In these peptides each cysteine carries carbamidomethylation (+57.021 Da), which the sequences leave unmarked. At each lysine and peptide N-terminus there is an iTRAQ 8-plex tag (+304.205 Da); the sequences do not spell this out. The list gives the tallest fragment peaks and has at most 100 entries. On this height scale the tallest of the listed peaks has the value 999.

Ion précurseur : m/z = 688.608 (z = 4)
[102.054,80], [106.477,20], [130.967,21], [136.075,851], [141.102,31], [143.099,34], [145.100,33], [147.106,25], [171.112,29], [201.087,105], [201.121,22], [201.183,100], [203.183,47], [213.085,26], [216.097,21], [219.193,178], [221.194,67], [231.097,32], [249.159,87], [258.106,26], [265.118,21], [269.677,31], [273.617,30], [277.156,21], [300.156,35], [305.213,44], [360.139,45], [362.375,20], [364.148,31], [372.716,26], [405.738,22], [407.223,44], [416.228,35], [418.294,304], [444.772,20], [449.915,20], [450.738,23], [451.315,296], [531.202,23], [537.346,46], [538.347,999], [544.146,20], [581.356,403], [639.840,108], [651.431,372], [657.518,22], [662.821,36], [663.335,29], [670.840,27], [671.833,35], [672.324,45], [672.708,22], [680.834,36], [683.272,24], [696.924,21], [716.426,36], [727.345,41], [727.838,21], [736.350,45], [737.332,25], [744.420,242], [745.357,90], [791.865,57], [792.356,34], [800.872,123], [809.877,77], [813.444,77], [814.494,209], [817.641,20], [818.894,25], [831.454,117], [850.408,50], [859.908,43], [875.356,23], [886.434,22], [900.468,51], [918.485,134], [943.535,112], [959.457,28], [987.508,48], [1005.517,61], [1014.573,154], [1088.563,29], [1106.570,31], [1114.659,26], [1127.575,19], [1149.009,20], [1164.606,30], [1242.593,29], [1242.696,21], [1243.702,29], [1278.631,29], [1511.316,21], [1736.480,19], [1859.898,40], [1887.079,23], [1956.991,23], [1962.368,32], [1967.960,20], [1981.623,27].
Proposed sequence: no reliable match
Neutral mass: 2750.403 Da

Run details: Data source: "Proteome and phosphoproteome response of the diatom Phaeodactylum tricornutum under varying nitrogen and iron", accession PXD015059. Species: Phaeodactylum tricornutum. Sample conditions: material: cells; fraction: fraction 1. The peptides were measured on LTQ Orbitrap Velos.